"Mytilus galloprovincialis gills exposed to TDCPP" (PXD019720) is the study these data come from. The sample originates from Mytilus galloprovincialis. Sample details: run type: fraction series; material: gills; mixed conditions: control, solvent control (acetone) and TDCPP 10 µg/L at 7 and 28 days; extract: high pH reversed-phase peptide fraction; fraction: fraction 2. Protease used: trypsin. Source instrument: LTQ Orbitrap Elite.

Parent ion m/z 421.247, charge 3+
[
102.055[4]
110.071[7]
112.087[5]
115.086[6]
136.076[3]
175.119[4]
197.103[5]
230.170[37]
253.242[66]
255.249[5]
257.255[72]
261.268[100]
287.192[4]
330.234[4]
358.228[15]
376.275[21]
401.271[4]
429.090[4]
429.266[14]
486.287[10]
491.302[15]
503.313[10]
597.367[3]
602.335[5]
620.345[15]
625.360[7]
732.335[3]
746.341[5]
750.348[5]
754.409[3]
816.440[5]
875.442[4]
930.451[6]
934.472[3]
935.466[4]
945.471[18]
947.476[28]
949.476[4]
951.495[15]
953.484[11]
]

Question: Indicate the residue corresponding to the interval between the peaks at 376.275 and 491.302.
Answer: Delta = 115.027; match: aspartate (D) (residue mass 115.027).

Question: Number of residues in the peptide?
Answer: Residues: 8.

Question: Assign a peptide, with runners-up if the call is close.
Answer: [+229.1629]-GAAGREDK[+229.1629]
Confidence in the match: secure, 99%

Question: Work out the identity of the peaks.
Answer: 102.055 immonium E | 112.087 immonium R-NH3 | 230.170 intact tag | 287.192 b1 | 330.234 a2 | 358.228 b2 | 376.275 y1 | 401.271 a3 | 429.266 b3 | 486.287 b4 | 491.302 y2 | 602.335 y3-H2O | 620.345 y3 | 625.360 b5-NH3 | 754.409 b6-NH3 | 816.440 y5-NH3

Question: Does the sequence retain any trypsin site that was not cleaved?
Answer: 1 found, after R5.